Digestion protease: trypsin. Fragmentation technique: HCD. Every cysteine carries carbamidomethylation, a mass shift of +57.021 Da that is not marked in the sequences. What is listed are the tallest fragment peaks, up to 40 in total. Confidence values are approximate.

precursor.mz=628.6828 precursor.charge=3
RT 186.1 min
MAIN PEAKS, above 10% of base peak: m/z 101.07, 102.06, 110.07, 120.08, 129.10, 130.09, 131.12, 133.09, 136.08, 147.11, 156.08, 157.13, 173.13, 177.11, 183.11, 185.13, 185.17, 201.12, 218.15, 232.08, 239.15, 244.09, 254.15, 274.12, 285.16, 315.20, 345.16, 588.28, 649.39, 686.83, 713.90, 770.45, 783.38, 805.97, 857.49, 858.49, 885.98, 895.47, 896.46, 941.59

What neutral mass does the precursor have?
1883.027 Da, where the mass equals 3 times (m/z − 1.00728).

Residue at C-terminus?
Lysine (K).

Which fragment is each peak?
- y1 +K, 147.11
- y2 +A, 218.15
- y9, 941.59
- y12++ +NEL, 649.39
- y13++ +E, 713.90
- y14++ +L, 770.45
- y15++ +A, 805.97
- y16++ +C, 885.98
- b2 +IC, 274.12
- b3 +A, 345.16
- y1-H2O, 129.10
- y1-NH3, 130.09
- y2-NH3, 201.12
- imm(Q), 101.07
- imm(E), 102.06

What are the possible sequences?
ICALENELAALRAQIAK (secure)

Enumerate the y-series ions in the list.
y1, y2, y9, y12, y13, y14, y15 and y16.

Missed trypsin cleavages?
The enzyme failed to cut after R12, giving a count of 1.